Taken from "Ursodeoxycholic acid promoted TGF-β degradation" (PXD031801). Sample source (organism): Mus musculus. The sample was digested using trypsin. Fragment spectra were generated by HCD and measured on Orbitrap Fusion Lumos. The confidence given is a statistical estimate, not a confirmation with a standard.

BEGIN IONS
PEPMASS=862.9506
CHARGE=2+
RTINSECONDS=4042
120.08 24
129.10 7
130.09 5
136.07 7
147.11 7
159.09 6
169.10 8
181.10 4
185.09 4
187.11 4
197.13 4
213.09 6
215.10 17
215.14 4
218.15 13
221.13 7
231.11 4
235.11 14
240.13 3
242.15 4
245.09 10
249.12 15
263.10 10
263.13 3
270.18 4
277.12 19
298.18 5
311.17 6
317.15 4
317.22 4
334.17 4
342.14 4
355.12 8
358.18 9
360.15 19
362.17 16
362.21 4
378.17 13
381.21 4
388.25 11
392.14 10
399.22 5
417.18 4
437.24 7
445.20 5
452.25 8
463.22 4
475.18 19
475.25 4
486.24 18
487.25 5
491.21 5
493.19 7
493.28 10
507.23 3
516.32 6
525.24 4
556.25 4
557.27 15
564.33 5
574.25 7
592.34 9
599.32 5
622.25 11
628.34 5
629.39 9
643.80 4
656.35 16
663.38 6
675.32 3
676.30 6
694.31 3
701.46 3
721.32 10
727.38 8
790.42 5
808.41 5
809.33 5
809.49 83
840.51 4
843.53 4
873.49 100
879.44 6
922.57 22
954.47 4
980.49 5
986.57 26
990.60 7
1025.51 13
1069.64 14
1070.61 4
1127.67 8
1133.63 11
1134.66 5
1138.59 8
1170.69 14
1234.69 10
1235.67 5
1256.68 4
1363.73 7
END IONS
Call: VDFETFLPM[Oxidation]LQAVAK
Match confidence: almost certain, 99%
Modifications: oxidation on M9
Molecular formula: C80H125N17O23S
Calculated monoisotopic mass: 1723.8855 Da
Error: +0.7 ppm
From protein: Myosin light chain 6B (Myl6b, Q8CI43)
Taxon: Mus musculus
Observed mass: 1723.887 Da
Fragment assignments:
immonium F 120.08
y1-18 129.10
y1-17 130.09
y1 147.11
a2 187.11
b2 215.10
y2 218.15
int. AVA 242.15
y3 317.22
a3 334.17
int. LPM[Oxidation] 358.18
int. FET-18 360.15
b3 362.17
int. FET 378.17
y4 388.25
int. DFE 392.14
y8^2+ 437.24
a4 463.22
int. PM[Oxidation]LQ 486.24
b4 491.21
int. DFET 493.19
y5 516.32
int. FETF 525.24
int. PM[Oxidation]LQA 557.27
b5-18 574.25
y6 629.39
int. PM[Oxidation]LQAV 656.35
b6-18 721.32
y8-64 809.49
y8 873.49
y9-64 922.57
y9 986.57
y10-64 1069.64
y10 1133.63
y11-64 1170.69
y11 1234.69
y12 1363.73